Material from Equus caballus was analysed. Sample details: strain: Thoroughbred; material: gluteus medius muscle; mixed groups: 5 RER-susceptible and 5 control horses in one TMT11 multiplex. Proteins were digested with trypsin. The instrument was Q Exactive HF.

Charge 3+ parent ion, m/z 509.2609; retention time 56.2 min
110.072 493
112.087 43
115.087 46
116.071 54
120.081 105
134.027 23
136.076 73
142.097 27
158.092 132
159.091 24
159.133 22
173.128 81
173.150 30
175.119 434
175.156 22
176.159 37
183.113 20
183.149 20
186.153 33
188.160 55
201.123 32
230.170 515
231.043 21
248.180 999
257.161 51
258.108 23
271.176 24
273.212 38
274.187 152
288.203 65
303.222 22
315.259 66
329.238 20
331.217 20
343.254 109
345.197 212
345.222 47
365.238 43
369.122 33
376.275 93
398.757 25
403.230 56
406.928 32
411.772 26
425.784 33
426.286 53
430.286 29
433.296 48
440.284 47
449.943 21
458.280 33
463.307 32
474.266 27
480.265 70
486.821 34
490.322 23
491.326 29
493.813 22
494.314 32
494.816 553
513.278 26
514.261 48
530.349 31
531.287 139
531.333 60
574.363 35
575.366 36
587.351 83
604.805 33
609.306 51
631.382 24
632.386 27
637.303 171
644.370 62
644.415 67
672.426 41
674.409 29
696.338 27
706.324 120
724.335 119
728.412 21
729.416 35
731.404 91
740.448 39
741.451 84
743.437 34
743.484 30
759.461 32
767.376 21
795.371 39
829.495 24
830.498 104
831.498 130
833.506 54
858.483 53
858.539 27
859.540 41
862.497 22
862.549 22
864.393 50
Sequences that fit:
1. (+229.16)-DYESASLQEVR	99%
Modified residues: a TMT 6/10/11-plex tag on the N-terminus
Formula: C62[13C]4H105N16[15N]O24
Matched intensity: 35%
Bonds covered: 9 of 10
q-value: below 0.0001
Source protein: Actinin alpha 3 (ACTN3, E7D103)
What each peak is: immonium R-NH3 = 112.087, immonium Y = 136.076, y1-NH3 = 158.092, y1 = 175.119, cleaved tag = 230.170, y2-NH3 = 257.161, y2 = 274.187, b1 = 345.197, y3 = 403.230, a2 = 480.265, y4-H2O = 513.278, y4-NH3 = 514.261, y4 = 531.287, a3 = 609.306, b3 = 637.303, y5 = 644.370, a4 = 696.338, b4-H2O = 706.324, b4 = 724.335, y6 = 731.404, a5 = 767.376, b5 = 795.371, b6-H2O = 864.393